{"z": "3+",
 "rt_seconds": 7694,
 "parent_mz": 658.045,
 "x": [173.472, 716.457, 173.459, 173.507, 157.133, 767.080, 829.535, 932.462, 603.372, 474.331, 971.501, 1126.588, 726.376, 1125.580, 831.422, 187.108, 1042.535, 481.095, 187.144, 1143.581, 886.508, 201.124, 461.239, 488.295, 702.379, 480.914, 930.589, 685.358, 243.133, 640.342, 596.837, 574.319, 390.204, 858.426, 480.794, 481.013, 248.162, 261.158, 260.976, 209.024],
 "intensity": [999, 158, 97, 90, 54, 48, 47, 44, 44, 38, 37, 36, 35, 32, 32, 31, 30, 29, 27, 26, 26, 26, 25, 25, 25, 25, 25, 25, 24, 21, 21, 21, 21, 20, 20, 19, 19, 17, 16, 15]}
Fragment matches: nothing assigned
First choice: none found
Neutral mass: 1971.113 Da

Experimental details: Species: Sus scrofa. The sample: material: vocal fold; treatment: native (not decellularized). Digestion protease: trypsin. The instrument was Orbitrap Fusion.